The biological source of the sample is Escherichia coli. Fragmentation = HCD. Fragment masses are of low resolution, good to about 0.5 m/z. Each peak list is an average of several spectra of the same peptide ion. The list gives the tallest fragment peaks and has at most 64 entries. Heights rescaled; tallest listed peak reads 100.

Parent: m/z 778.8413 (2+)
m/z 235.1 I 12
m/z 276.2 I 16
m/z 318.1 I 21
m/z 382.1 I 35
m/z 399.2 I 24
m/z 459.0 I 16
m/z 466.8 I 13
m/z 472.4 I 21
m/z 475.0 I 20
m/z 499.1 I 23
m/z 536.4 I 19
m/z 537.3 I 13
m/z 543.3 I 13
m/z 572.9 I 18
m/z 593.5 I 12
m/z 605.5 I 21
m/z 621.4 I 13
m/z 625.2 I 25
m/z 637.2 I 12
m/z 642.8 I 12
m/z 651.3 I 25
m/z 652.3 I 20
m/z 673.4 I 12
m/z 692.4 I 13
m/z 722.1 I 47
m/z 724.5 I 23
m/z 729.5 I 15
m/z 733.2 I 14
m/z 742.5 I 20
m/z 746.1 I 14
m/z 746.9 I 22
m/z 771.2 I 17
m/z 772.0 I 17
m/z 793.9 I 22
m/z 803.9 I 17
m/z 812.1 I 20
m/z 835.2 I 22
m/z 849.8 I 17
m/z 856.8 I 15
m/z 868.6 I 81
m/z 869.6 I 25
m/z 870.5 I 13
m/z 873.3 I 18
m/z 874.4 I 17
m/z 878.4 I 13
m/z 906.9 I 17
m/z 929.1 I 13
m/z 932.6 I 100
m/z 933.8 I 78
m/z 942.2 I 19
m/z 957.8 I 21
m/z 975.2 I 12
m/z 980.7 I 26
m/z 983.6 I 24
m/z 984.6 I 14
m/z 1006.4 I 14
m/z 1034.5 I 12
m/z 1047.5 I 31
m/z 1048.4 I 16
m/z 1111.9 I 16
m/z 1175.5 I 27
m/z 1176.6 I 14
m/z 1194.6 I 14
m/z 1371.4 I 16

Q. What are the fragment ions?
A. 276.2 y2, 536.4 y4, 651.3 y5, 932.6 y8, 466.8 y8²⁺, 1047.5 y9, 1175.5 y10, 235.1 b2, 382.1 b3, 625.2 b5, 722.1 b6 or y6, 835.2 b7 or y7, 1048.4 y9 isotope, 1176.6 y10 isotope

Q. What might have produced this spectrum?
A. {"M(ox)SM(ox)QDPIADM(ox)LTR": "high, 99%"}

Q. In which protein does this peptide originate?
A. Small ribosomal subunit protein uS8 (rpsH, P0A7W7), residues 1 to 13.